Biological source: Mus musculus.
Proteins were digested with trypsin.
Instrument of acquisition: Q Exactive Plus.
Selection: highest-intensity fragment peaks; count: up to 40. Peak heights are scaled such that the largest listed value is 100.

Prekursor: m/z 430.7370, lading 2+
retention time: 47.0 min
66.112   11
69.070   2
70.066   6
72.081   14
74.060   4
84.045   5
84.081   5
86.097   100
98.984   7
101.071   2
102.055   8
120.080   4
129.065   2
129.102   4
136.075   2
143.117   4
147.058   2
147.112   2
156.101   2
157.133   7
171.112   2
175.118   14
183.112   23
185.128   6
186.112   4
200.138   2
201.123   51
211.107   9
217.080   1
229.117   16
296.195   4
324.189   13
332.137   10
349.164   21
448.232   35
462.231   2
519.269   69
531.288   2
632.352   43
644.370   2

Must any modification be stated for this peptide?
Yes, namely propionamide on C6.

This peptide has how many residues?
The peptide is 7 residues long.

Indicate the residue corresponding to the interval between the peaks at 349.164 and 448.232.
The distance between the peaks is 99.068, which fits the residue mass of valine (V), 99.068.

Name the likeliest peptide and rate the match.
EVIAVC[Propionamide]R [0.90]

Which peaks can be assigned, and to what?
y1 +R	175.118
y2 +C[Propionamide]	349.164
y3 +V	448.232
y4 +A	519.269
y5 +I	632.352
b2 +EV	229.117
y2-NH3	332.137
b2-H2O	211.107
b3-H2O	324.189
a1	102.055
a2	201.123
internal-AV-CO	143.117
internal-IA-CO	157.133
internal-AV	171.112
internal-IA	185.128
V immonium	72.081
E-H2O immonium	84.045
L/I immonium	86.097

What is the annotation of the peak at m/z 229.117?
m/z 229.117 is identified as b2, representing the first 2 residues (EV), charge 1+.

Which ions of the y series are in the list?
y1, y2, y3, y4 and y5.

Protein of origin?
X-ray repair cross-complementing protein 6 (Xrcc6, A0A0R4J187), residues 391 to 397.

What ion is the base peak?
The ion observed at m/z 86.097 is L/I immonium. It represents the immonium ion of leucine or isoleucine.